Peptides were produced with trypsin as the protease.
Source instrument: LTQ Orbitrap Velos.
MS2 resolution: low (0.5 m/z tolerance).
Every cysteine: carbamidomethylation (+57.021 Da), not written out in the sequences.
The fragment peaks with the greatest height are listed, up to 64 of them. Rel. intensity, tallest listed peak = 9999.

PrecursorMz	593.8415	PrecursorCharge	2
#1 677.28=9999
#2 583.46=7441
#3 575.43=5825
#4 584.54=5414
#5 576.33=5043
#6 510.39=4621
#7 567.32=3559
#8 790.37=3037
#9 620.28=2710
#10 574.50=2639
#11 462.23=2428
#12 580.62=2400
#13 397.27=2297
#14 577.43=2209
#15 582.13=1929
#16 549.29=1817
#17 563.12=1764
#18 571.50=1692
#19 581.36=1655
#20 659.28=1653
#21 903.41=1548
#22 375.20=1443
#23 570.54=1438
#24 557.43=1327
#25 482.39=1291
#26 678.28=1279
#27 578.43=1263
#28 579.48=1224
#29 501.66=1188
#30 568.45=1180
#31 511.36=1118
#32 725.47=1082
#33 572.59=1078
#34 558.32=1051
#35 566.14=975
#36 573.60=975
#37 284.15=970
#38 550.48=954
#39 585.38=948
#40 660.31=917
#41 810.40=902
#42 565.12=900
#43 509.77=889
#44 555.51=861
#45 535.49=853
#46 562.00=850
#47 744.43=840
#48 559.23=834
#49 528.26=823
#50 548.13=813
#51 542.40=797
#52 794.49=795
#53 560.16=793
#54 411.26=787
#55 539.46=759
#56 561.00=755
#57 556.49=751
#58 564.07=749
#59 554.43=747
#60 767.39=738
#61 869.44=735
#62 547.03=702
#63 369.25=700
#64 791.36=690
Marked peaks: y3 +AER (375.20), y4 +S (462.23), y5 +T (563.12), y6 +G (620.28), y7 +G (677.28), y8 +L (790.37), y9 +L (903.41), b3 +IAV (284.15), b4 +L (397.27), b5 +L (510.39), b6 +G (567.32), b8 +GT (725.47), y7-H2O (659.28), b6-H2O (549.29), b9-H2O (794.49), a4 (369.25), a5 (482.39), a6 (539.46), b5 M+1 (511.36), y5 M+1 (564.07), b6 M+1 (568.45), y7 M+1 (678.28), y8 M+1 (791.36)
Peptide: IAVLLGGTSAER
Reliability: 0.99
Chemical formula: C51H91N15O17
Measured neutral mass: 1185.668 Da
Stretches of unproven order: I1-V3, A10-R12